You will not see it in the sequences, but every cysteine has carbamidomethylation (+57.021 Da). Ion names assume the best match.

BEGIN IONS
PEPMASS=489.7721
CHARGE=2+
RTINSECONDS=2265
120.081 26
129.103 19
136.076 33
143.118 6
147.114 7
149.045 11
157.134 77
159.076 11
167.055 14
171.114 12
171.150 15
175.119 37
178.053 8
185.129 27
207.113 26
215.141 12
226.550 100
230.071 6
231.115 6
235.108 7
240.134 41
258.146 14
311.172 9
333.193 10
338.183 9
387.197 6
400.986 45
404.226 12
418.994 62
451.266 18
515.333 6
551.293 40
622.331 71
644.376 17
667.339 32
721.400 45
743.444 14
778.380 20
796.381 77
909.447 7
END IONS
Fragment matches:
y1: 175.119
y4: 404.226
y5: 551.293
y6: 622.331
y7: 721.400
b2: 159.076
b3: 258.146
y4-NH3: 387.197
b3-H2O: 240.134
imm(F): 120.081
Call: ASVVAFASAR (99%)
Mods: none
Theoretical neutral mass: 977.5294 Da
Error: +0.2 ppm
Backbone bonds with an ion: 6 of 9
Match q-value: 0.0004
From protein: sphinganine-1-phosphate aldolase (FOMPIDRAFT_1113557, S8EHW3)
Position in protein: 443-452
Residues the ladder does not order: A1-S2, A7-A9

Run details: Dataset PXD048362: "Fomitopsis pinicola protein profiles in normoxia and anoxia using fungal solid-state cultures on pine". Source species: Fomitopsis pinicola. Digestion was done with trypsin. Run on Orbitrap Exploris 480.